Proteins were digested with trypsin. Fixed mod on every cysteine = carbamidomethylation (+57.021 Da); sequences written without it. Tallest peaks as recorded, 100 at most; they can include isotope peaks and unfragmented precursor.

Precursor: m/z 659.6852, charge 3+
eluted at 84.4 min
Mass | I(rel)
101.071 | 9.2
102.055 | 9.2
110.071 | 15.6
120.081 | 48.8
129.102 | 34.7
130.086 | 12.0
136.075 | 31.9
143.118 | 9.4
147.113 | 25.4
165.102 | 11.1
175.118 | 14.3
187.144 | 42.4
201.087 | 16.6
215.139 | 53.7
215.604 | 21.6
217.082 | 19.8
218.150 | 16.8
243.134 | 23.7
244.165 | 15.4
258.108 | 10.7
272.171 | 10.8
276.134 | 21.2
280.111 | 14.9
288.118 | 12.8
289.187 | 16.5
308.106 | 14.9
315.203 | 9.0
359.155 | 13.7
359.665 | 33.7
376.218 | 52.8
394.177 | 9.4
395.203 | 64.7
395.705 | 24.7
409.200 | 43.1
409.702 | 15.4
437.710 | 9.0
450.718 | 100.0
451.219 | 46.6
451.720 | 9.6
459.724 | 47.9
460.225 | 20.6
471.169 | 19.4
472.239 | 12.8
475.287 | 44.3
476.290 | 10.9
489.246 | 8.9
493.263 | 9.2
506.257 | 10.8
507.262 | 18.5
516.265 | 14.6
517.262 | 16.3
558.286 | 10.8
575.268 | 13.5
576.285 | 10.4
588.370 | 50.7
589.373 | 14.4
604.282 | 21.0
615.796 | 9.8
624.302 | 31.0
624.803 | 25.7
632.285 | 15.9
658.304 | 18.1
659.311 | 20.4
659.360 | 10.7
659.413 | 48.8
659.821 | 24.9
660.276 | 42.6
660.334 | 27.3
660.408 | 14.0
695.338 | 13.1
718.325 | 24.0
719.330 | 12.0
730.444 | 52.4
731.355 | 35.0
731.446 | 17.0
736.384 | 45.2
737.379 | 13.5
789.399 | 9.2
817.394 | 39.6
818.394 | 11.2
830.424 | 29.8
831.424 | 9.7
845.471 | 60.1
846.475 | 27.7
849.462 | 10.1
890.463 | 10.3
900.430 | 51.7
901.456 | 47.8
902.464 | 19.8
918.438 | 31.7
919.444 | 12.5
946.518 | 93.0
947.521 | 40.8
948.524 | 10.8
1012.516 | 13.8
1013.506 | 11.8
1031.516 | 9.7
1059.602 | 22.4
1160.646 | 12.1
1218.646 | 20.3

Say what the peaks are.
mz,ion
147.11,y1 +K
218.15,y2 +A
289.19,y3 +A
376.22,y4 +S
475.29,y5 +V
588.37,y6 +L
730.44,y8 +AA
845.47,y9 +D
946.52,y10 +T
1059.60,y11 +I
1160.65,y12 +T
243.13,b2 +LE
604.28,b5 +SHH
718.33,b6 +N
359.67,b6^2
817.39,b7 +V
409.20,b7^2
918.44,b8 +T
459.72,b8^2
1031.52,b9 +I
516.27,b9^2
624.30,b11^2 +TD
695.34,b13^2 +AA
129.10,y1-H2O
130.09,y1-NH3
900.43,b8-H2O
450.72,b8-H2O^2
1013.51,b9-H2O
507.26,b9-H2O^2
215.14,a2
576.29,a5
789.40,a7
217.08,internal ES
258.11,internal DAA
288.12,internal TDA
359.16,internal TDAA
102.06,imm. E
110.07,imm. H
409.70,b7^2 iso1
451.22,b8-H2O^2 iso1
451.72,b8-H2O^2 iso2
460.23,b8^2 iso1
476.29,y5 iso1
589.37,y6 iso1
624.80,b11^2 iso1
719.33,b6 iso1
731.45,y8 iso1
818.39,b7 iso1
846.48,y9 iso1
919.44,b8 iso1
947.52,y10 iso1
948.52,y10 iso2

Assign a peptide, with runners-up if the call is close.
1. LESHHNVTITDAALVSAAK: firm

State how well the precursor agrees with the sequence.
The error is +0.5 ppm relative to the theoretical m/z of 659.6848.

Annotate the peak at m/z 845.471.
It is y9 at m/z 845.471: the last 9 residues (DAALVSAAK), charge 1+.